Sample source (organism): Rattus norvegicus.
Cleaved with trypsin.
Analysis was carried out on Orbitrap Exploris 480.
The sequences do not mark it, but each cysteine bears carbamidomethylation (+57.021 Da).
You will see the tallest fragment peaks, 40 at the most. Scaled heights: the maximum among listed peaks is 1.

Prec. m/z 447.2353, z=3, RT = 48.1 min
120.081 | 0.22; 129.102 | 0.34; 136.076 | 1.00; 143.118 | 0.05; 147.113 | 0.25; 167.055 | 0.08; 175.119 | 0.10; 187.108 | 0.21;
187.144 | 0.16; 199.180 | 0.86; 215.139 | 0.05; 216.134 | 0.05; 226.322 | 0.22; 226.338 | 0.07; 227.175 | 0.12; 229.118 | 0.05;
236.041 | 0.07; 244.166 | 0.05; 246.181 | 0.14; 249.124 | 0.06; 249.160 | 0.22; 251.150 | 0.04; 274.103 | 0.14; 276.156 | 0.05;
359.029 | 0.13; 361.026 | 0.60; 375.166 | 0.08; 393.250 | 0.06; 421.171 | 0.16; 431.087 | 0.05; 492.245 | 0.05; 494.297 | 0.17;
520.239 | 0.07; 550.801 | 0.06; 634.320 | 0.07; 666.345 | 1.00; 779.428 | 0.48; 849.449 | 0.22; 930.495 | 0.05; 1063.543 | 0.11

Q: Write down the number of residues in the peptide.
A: Its length is 11 residues.

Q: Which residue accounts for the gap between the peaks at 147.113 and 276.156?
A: The gap is 129.043, which matches glutamate (E), residue mass 129.043.

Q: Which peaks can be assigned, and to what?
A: 147.11 -> y1, 276.16 -> y2, 634.32 -> y5, 849.45 -> y7, 1063.54 -> y9, 129.10 -> y1-H2O, 249.16 -> a2, 136.08 -> Y immonium

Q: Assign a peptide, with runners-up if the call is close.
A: YLDVSKNMLEK [near certain]

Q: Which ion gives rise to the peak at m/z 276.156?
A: It is y2 at m/z 276.156: the last 2 residues (EK), charge 1+.

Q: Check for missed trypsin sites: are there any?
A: 1: after K6.

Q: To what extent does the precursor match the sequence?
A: m/z calculated: 447.2357. Resulting error: -0.9 ppm.